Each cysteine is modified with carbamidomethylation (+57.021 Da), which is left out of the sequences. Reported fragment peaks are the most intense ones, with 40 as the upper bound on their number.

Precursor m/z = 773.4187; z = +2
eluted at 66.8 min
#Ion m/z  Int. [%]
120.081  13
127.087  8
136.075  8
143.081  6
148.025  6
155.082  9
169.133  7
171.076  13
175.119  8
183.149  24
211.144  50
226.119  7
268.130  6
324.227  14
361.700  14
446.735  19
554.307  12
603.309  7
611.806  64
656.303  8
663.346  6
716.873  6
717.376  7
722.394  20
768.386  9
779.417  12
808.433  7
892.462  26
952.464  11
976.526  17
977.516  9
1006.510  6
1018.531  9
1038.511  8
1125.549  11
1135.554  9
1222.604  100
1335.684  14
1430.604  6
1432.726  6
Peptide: IPIPSTEQGTFSLR 0.99
Monoisotopic mass: 1544.8199 Da; Precursor mass error: +1.9 ppm; Matched intensity: 57%; Protein: Natural resistance-associated macrophage protein 1 (Slc11a1, A6JVU4); Protein positions: 40-53; Residues whose order the peaks leave open: T6-E7, Q8-L13
Fragment assignments: imm F = 120.08, y1 = 175.12, a2 = 183.15, b2 = 211.14, b3 = 324.23, y11^2 = 611.81, y6-NH3 = 663.35, y13^2 = 716.87, y13^2 isotope = 717.38, y7 = 808.43, b10-H2O = 1006.51, y9 = 1038.51, y10 = 1125.55, y11 = 1222.60, y12 = 1335.68, y13 = 1432.73

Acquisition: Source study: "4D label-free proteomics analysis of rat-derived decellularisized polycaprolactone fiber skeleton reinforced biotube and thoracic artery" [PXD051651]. The biological material was derived from Rattus norvegicus. Sample details: material: decellularized polycaprolactone fiber reinforced biotube. Enzyme: trypsin. The spectra come from Orbitrap Fusion, and fragmentation was by HCD.